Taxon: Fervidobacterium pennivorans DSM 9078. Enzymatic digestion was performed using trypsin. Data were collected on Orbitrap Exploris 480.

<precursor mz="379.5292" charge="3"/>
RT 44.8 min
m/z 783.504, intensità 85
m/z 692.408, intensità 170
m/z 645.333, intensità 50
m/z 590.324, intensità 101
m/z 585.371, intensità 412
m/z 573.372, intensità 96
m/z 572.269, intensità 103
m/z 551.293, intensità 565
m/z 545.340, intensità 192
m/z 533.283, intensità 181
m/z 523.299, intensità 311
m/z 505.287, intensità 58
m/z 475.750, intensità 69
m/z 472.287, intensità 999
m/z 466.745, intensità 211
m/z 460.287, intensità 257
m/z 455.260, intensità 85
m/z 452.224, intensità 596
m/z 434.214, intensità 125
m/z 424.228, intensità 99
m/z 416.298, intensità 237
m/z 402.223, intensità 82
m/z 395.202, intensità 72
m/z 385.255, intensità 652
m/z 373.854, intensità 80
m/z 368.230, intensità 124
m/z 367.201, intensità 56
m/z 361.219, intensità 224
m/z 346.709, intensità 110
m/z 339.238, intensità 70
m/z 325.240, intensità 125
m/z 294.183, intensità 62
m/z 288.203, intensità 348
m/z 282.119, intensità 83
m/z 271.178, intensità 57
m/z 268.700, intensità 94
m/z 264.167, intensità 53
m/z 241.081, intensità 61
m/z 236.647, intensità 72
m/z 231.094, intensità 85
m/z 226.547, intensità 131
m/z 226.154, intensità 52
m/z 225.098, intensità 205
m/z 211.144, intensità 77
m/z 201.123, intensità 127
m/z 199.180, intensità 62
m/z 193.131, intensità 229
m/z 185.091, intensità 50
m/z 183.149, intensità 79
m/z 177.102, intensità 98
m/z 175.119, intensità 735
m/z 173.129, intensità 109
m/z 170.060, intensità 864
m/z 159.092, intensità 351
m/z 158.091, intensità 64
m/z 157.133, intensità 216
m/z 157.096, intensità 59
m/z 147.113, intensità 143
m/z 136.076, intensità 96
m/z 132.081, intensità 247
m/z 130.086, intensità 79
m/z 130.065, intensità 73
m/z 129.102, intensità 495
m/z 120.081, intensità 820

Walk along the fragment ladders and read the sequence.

Precursor m/z 379.5292, charge 3+, neutral mass 1135.566 Da.

Series: y; read from: C-terminus; start: water plus a proton (19.018):
y1 175.119: +156.101 = R
y2 288.203: +113.084 = L/I
y3 416.298: +128.095 = K
y4 545.340: +129.042 = E
y5 692.408: +147.068 = F
MH+ - last y ion: 444.17 = residues not identified by this step

These steps get as far as [444.17 Da]FEKLR, leaving the gaps open. Leu and Ile weigh the same, so both are written L.

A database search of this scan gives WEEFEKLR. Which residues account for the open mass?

WEE accounts for the 444.17 gap (calc. 444.164).
Total: 1135.566 Da calculated, 1135.566 Da from the precursor.

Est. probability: 0.99
Peak identities: 175.119 y_1, 288.203 y_2, 416.298 y_3, 545.340 y_4, 692.408 y_5, 346.709 y_5++, 475.750 y_7++, 158.091 y_1-NH3, 271.178 y_2-NH3, 264.167 y_4-H2O++, 402.223 y_6-H2O++, 466.745 y_7-H2O++, 373.854 precursor-NH3+++, 120.081 immonium F, 159.092 immonium W
Apparently also in the isolation window: HSGLGVISPLR [z=3] - 225.098 b_2, 282.119 b_3, 385.255 y_3, 395.202 b_4, 452.224 b_5, 472.287 y_4, 551.293 b_6, 585.371 y_5